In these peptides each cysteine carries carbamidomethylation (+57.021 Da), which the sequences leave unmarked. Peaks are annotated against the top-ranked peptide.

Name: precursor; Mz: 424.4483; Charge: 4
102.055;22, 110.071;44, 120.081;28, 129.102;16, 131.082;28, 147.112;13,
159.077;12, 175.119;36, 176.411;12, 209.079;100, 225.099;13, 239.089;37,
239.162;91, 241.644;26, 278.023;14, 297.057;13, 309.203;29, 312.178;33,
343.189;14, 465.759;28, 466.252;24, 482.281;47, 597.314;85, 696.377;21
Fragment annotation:
- y5, 597.314
- y4, 482.281
- immonium H, 110.071
- y1, 175.119
- y2, 312.178
- a2, 131.082
- y4²⁺, 241.644
- immonium E, 102.055
- y6, 696.377
- int HS, 225.099
- b2, 159.077
Candidate sequences:
1) ASTQHSEEEVDGLHR: 0.90
Formula: C68H107N23O28; Theoretical neutral mass: 1693.7656 Da; Intensity explained: 47%; Bonds covered: 6 of 14; From protein: Centriolin (Cntrl, A2AL36); Observed mass: 1693.764 Da; Residues whose order the peaks leave open: A1-S2, T3-E9, G12-L13

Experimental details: Organism: Mus musculus. Peptides were produced with trypsin as the protease. The spectra come from Q Exactive, and fragmentation was by HCD.